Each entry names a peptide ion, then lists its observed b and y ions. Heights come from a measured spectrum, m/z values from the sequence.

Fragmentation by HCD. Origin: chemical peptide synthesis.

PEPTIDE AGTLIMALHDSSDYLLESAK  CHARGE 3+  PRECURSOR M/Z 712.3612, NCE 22
1312.62, 30 b13
1227.57, 40 y11
1112.55, 10 y10
1032.52, 70 y19++
1025.52, 50 y9
1004.01, 70 y18++
953.48, 290 y17++
938.48, 50 y8
896.94, 999 y16++
840.40, 899 y15++
823.46, 60 y7
794.89, 30 b15++
774.88, 230 y14++
739.36, 110 y13++
738.35, 60 b14++
682.82, 100 y12++
660.39, 90 y6
656.81, 60 b13++
587.32, 30 b6
555.78, 30 b11++
547.31, 120 y5
456.28, 130 b5
434.22, 60 y4
412.23, 30 y7++
343.20, 140 b4
305.18, 40 y3
230.11, 130 b3
129.07, 30 b2

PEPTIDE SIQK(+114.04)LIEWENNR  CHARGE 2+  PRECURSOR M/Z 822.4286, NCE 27
1443.73, 100 y10
1315.68, 290 y9
1112.61, 60 b8
1073.54, 729 y8
960.45, 999 y7
926.53, 120 b7
847.37, 939 y6
797.49, 220 b6
722.37, 320 y10++
718.33, 599 y5
684.40, 250 b5
658.34, 140 y9++
571.32, 160 b4
532.25, 270 y4
403.20, 170 y3
329.18, 160 b3
289.16, 60 y2
201.12, 120 b2
175.12, 90 y1

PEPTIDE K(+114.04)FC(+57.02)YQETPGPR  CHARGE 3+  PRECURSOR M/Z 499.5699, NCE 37
841.37, 30 b5
784.39, 30 y7
713.31, 100 b4
656.34, 170 y6
550.24, 230 b3
527.29, 180 y5
426.25, 999 y4
390.21, 90 b2
329.19, 170 y3
275.63, 10 b3++
272.17, 50 y2
213.63, 130 y4++
175.12, 90 y1
165.10, 20 y3++

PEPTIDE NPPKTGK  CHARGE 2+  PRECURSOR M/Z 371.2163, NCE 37
627.38, 400 y6
530.33, 999 y5
433.28, 200 y4
314.19, 210 y6++
305.18, 809 y3
265.67, 90 y5++
212.10, 30 b2
204.13, 210 y2
147.11, 310 y1

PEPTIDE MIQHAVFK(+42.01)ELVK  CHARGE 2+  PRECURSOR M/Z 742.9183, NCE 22
1338.72, 290 b11
1239.66, 240 b10
1126.57, 280 b9
1112.65, 749 y9
997.53, 110 b8
975.59, 639 y8
904.55, 649 y7
827.42, 130 b7
805.48, 450 y6
680.35, 509 b6
677.40, 210 y11++
669.87, 110 b11++
658.41, 110 y5
620.86, 999 y10++
620.33, 140 b10++
581.29, 599 b5
563.79, 420 b9++
556.83, 619 y9++
510.25, 280 b4
488.31, 70 y4
373.19, 280 b3
359.27, 90 y3
246.18, 260 y2
245.13, 100 b2
147.11, 240 y1

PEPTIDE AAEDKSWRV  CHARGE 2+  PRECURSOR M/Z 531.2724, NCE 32
990.50, 90 y8
919.46, 639 y7
790.42, 799 y6
788.36, 20 b7
675.39, 699 y5
602.28, 60 b6
547.30, 999 y4
515.25, 30 b5
495.75, 739 y8++
472.73, 200 b8++
460.24, 310 y7++
395.71, 310 y6++
387.15, 100 b4
338.20, 120 y5++
274.19, 90 y2
272.12, 120 b3
143.08, 559 b2
118.09, 30 y1

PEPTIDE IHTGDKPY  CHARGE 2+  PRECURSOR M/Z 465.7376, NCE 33
817.38, 20 y7
680.33, 430 y6
652.34, 60 b6
579.28, 110 y5
524.25, 50 b5
522.26, 20 y4
409.20, 400 y7++
407.23, 90 y3
375.20, 50 b7++
352.20, 100 b3
279.13, 659 y2
251.15, 999 b2
182.08, 20 y1